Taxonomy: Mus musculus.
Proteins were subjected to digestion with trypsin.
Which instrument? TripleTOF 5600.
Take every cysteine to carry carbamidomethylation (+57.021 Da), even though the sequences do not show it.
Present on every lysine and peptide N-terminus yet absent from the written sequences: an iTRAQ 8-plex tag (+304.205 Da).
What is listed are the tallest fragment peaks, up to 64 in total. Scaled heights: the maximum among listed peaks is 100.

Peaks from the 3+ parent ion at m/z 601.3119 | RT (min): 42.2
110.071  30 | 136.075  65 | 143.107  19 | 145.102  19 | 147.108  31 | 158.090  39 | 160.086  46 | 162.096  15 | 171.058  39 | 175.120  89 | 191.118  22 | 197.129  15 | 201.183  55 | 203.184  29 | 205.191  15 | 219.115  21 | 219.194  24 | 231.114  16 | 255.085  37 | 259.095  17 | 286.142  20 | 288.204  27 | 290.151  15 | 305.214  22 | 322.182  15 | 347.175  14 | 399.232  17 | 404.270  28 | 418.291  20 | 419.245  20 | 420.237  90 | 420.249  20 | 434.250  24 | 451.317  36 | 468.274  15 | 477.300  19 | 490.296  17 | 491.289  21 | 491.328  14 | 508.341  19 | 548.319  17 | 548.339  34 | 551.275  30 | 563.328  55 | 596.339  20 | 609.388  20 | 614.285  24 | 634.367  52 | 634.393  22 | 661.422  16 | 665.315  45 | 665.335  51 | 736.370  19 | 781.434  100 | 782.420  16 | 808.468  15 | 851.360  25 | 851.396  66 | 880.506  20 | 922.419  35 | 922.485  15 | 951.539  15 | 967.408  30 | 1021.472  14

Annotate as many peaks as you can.
y1 +R (175.120) | y2 +L (288.204) | y4 +FQ (563.328) | y5 +A (634.367) | y6 +F (781.434) | y7 +V (880.506) | y8 +A (951.539) | b1 +D (420.237) | b2 +M (551.275) | b3 +N (665.315) | b4 +A (736.370) | b5 +D (851.396) | b6 +A (922.419) | y1-NH3 (158.090) | y3-NH3 (399.232) | cleaved tag (305.214)

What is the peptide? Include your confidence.
DMNADAVFAFQLR
Reliability: near certain, 99%

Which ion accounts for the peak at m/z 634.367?
m/z 634.367 is y5: the last 5 residues (AFQLR), charge 1+.

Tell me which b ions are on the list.
b1, b2, b3, b4, b5 and b6.